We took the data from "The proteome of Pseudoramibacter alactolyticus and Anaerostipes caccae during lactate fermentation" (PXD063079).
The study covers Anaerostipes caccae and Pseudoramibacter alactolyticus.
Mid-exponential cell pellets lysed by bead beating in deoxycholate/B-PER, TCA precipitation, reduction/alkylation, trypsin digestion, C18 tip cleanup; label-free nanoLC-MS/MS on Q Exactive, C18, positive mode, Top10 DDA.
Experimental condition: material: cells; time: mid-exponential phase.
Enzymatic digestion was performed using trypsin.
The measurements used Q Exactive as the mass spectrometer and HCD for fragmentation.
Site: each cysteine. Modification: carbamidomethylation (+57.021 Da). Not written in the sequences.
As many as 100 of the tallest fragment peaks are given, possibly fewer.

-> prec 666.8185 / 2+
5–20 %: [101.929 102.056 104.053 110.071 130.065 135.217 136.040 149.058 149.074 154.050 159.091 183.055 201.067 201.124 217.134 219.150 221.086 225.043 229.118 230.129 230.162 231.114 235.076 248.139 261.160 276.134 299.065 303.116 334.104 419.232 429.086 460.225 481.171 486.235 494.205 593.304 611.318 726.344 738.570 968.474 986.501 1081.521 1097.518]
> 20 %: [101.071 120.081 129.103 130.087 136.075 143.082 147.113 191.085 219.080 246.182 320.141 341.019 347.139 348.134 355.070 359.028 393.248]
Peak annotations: 147.113 y1 +K, 246.182 y2 +V, 393.248 y3 +F, 611.318 y4 +W(diox), 726.344 y5 +D, 986.501 y7 +FL, 219.080 b2 +SM, 347.139 b3 +Q, 494.205 b4 +F, 129.103 y1-H2O, 130.087 y1-NH3, 593.304 y4-H2O, 201.067 b2-H2O, 191.085 a2, 481.171 internal-DW(diox)F, 101.071 Q immonium, 104.053 M immonium, 120.081 F immonium, 159.091 W immonium
Best candidate: SMQFLDW(diox)FVK
Estimated confidence: 90%
Lower-ranked matches: none close
PTMs: dioxidation on W7 | Formula: C63H89N13O17S | Bond coverage: 8 of 9 | Organism: Anaerostipes caccae | Neutral mass: 1331.622 Da | Stretches of unproven order: S1-M2